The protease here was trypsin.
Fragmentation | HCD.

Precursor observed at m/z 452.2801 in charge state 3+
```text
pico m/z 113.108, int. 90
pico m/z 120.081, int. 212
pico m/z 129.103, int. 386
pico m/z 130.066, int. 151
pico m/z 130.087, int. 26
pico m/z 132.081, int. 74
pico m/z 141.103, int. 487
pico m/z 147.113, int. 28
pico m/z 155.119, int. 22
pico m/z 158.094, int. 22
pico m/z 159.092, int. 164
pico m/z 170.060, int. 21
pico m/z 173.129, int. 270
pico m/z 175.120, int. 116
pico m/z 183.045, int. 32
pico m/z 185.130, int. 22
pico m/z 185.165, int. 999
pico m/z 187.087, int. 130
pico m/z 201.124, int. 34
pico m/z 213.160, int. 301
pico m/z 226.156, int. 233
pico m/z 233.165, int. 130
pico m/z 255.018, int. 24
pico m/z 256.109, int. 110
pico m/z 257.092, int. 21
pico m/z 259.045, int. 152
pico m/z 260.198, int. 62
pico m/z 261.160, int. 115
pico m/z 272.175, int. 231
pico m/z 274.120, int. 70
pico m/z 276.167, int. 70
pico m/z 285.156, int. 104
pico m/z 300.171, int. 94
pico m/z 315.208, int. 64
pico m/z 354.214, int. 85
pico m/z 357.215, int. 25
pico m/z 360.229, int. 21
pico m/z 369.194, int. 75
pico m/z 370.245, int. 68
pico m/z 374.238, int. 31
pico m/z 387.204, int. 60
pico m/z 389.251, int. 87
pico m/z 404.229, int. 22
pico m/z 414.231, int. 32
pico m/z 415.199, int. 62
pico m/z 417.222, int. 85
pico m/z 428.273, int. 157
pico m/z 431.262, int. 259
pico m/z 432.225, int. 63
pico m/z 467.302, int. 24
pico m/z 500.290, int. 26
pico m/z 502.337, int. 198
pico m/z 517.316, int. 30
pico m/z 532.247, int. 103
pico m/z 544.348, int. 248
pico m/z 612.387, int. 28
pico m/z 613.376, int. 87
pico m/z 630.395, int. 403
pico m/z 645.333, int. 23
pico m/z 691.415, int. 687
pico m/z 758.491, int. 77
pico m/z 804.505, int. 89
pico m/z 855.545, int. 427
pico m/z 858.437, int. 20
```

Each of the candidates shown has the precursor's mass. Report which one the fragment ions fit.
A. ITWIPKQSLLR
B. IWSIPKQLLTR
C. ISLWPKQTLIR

IWSIPKQLLTR, listed as B.

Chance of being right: 0.98
Peak assignments: y1 175.120, y2 276.167, y3 389.251, y4 502.337, y5 630.395, y6 758.491, y7 855.545, y7 2+ 428.273, b2 300.171, b3 387.204, b4 500.290, y1-NH3 158.094, y5-H2O 612.387, b3-H2O 369.194, b6-H2O 2+ 354.214, a2 272.175, int KQL 370.245, int IPKQ 467.302, immonium W 159.092
Probably co-isolated: VLFLGNLK (2+), giving y1 147.113, b2 213.160, y2 260.198, b3 360.229, y4 431.262, y5 544.348, y6 691.415, y7 804.505